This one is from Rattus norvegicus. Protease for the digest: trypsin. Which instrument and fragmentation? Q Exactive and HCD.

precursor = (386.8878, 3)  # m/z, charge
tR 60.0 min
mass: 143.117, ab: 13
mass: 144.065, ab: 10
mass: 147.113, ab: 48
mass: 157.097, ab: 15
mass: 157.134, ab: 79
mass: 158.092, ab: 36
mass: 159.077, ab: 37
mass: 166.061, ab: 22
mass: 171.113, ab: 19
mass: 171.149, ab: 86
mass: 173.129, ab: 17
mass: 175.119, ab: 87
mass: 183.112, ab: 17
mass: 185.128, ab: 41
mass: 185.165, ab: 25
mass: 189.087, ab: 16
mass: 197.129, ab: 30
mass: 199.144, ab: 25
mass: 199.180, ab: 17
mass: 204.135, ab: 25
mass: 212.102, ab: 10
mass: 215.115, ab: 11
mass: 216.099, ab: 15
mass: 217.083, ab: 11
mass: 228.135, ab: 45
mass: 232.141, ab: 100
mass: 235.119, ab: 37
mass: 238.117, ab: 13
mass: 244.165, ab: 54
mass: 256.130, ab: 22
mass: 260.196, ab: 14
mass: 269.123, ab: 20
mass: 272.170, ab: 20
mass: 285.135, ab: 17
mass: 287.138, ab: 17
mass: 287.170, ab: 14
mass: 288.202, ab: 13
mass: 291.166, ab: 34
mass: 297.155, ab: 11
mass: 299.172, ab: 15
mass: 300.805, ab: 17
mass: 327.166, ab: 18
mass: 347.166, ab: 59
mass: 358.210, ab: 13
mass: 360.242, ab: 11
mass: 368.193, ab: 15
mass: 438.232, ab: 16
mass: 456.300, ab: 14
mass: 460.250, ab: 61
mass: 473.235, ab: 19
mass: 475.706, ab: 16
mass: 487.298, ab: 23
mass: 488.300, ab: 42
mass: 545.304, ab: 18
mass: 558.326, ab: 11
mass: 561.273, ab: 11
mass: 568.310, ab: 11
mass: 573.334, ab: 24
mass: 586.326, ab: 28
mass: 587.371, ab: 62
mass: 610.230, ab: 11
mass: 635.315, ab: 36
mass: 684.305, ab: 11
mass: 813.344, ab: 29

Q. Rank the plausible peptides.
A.
1. KEGASILLDGR - very strong

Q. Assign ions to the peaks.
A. 232.141 = y2+, 175.119 = y1+, 460.250 = y4+, 347.166 = y3+, 158.092 = y1-NH3+, 586.326 = b6+, 573.334 = y5+, 473.235 = b5+, 216.099 = internal-GAS, 368.193 = b4-H2O+, 287.170 = y5++, 215.115 = y2-NH3+, 568.310 = b6-H2O+, 297.155 = b3-H2O+, 558.326 = a6+